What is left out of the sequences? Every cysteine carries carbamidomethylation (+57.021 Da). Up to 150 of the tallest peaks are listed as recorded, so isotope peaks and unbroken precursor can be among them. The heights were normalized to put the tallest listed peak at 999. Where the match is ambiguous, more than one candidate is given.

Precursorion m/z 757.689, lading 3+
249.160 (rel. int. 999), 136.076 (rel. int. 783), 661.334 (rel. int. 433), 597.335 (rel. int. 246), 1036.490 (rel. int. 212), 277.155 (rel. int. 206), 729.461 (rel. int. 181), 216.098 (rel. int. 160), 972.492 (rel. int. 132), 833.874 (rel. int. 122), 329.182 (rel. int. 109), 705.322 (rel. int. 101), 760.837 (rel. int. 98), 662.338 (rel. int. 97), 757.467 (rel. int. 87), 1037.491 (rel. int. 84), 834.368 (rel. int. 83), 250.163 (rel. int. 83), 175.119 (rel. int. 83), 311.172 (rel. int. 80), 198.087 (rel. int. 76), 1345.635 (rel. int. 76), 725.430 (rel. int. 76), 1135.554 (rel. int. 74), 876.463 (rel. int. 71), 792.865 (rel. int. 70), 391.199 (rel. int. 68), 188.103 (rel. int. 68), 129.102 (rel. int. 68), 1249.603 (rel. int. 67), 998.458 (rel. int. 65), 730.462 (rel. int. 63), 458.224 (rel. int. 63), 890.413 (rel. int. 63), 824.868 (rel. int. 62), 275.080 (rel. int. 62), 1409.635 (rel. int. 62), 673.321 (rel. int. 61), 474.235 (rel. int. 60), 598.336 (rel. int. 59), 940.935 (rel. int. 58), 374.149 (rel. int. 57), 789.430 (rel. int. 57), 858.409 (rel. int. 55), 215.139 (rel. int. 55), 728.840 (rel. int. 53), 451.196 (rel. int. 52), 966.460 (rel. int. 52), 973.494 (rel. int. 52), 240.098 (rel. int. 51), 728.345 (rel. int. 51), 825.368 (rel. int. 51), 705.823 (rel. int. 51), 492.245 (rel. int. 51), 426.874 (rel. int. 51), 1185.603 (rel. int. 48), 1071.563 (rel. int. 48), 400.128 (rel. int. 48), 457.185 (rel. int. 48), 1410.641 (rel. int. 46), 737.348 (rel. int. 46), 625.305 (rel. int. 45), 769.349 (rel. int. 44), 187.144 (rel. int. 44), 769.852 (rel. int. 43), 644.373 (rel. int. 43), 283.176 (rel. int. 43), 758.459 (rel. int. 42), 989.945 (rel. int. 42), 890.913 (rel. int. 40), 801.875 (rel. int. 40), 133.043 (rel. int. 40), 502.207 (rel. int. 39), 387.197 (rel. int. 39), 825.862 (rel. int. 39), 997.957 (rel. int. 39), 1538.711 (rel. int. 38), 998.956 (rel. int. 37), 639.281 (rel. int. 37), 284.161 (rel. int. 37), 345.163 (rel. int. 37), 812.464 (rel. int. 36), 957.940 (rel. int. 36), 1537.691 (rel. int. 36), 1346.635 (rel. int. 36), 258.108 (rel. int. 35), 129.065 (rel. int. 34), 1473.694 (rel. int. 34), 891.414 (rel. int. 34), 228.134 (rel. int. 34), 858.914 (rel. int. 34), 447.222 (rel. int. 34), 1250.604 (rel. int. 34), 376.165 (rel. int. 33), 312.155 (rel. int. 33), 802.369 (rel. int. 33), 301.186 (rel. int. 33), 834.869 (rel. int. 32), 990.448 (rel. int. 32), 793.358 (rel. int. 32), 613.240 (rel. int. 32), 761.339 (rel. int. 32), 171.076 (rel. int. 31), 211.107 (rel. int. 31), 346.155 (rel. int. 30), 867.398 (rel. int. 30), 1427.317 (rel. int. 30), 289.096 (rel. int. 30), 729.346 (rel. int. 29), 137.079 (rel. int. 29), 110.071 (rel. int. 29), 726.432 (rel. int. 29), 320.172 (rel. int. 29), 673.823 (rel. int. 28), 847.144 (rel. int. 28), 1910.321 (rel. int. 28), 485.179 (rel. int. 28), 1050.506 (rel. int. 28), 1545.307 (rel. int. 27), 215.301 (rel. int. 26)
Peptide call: YINTLEQCNVCSKPIM[+15.9949]ER
Assignment confidence: confident
Next best: nothing close
Modifications: oxidation on M16; Elemental formula: C94H155N27O32S3; Theoretical neutral mass: 2270.0494 Da; Intensity explained: 80%; Protein: Lipoma-preferred partner (LPP, Q93052); Protein positions: 469-486
Annotation: y1 (175.119), y3 (451.196), y5 (661.334), y6 (789.430), y7 (876.463), y8 (1036.490), y9 (1135.554), y10 (1249.603), y10++ (625.305), y11 (1409.635), y11++ (705.322), y12 (1537.691), y12++ (769.349), y13++ (833.874), y14++ (890.413), y15++ (940.935), y16++ (997.957), b2 (277.155), b3 (391.199), b4 (492.245), y3-CH4SO (387.197), y5-CH4SO (597.335), y6-CH4SO (725.430), y7-CH4SO (812.464), y8-CH4SO (972.492), y9-CH4SO (1071.563), y10-CH4SO (1185.603), y11-CH4SO (1345.635), y11-CH4SO++ (673.321), y12-CH4SO (1473.694), y12-CH4SO++ (737.348), y12-NH3++ (760.837), y13-CH4SO++ (801.875), y13-H2O++ (824.868), y14-CH4SO++ (858.409), b4-H2O (474.235), a2 (249.160), int TL-CO (187.144), int NT-CO (188.103), int NT-H2O (198.087), int TL (215.139), int NT (216.098), int IN (228.134), int EQ-H2O (240.098), int EQ (258.108), int CN (275.080), int QC (289.096), int INT-H2O (311.172), int INT (329.182), int CNV (374.149), int CSK (376.165), int NTLE (458.224), int QCNV (502.207), imm(C(cam)) (133.043), imm(Y) (136.076), imm(Y) M+1 (137.079), a2 M+1 (250.163), y5-CH4SO M+1 (598.336), y5 M+1 (662.338), y11-CH4SO++ M+1 (673.823), y11++ M+1 (705.823), y6-CH4SO M+1 (726.432), y12-NH3++ M+1 (761.339), y12++ M+1 (769.852), y13-H2O++ M+1 (825.368), y13-H2O++ M+2 (825.862), y13++ M+1 (834.368), y13++ M+2 (834.869), y14-CH4SO++ M+1 (858.914), y14++ M+1 (890.913), y14++ M+2 (891.414), y8-CH4SO M+1 (973.494), y16++ M+1 (998.458), y16++ M+2 (998.956), y8 M+1 (1037.491), y10 M+1 (1250.604), y11-CH4SO M+1 (1346.635), y11 M+1 (1410.641)

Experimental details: organism=Homo sapiens. Recorded for this sample: clinical group: histologically normal; time: adult; material: colon; extract: basic reversed-phase peptide fractionation; method: basic reversed-phase fractionation, LTQ Orbitrap Elite; fraction: 12. Fragmentation: HCD.